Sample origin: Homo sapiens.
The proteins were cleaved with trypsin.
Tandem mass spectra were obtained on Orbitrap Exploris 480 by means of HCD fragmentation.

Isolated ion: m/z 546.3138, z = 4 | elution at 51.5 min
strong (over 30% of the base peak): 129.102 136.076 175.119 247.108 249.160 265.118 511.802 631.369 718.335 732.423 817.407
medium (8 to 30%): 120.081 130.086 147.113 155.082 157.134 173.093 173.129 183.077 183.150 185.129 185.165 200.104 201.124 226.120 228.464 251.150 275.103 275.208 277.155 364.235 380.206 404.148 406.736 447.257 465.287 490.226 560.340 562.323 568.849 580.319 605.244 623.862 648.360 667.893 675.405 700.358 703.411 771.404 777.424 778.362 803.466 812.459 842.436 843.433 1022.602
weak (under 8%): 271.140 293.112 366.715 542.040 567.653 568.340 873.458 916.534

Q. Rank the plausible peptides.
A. LHLTPSQAAQLPLHLHLHR (0.99)

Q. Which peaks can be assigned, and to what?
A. y1 (175.119), y4 (562.323), y5 (675.405), y6 (812.459), y6++ (406.736), y8 (1022.602), y8++ (511.802), y9++ (568.340), y11++ (667.893), y12++ (703.411), b2 (251.150), b3 (364.235), b4 (465.287), b7 (777.424), y10-NH3++ (623.862), b7-H2O++ (380.206)
Probably mixed in: EYEAALNSKDAALATALGDKK (4+), giving y1 (147.113), y2 (275.208), b2 (293.112), y4 (447.257), y5 (560.340), y7 (732.423), y8 (803.466)